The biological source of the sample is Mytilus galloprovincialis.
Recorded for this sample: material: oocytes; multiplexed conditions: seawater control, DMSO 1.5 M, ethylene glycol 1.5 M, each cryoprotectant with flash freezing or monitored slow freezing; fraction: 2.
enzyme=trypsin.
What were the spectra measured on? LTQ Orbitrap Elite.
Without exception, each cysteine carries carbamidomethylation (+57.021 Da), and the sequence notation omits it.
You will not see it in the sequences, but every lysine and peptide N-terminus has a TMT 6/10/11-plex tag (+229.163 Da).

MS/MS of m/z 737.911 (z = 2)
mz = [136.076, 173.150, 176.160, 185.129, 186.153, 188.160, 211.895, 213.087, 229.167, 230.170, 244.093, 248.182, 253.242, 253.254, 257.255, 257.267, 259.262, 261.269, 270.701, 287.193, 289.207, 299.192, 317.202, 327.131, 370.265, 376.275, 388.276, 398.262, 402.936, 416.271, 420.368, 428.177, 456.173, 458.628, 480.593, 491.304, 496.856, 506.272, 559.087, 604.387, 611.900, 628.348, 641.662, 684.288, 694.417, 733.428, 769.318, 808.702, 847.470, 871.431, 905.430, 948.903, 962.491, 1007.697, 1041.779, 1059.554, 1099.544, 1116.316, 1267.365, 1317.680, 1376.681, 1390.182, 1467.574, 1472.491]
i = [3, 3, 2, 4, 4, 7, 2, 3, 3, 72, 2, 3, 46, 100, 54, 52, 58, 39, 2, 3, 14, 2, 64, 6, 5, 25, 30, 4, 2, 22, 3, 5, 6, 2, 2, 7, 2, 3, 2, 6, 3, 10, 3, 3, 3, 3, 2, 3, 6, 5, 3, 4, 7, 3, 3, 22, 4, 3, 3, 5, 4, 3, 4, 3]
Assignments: 376.275 is y1 | 491.304 is y2 | 604.387 is y3 | 733.428 is y4 | 847.470 is y5 | 962.491 is y6 | 1059.554 is y7 | 317.202 is b1 | 416.271 is b2 | 628.348 is b4 | 871.431 is b6 | 1099.544 is b8 | 398.262 is b2-18 | 289.207 is a1 | 388.276 is a2 | 327.131 is internal PDN | 456.173 is internal PDNE | 230.170 is tag ion
Proposed peptides:
1. SVPDNELDK (0.99)
Mods: only the fixed ones; Chemical formula: C58[13C]8H109N13[15N]2O22; Calculated mass: 1473.8081 Da; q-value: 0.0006; Residues the ladder does not order: none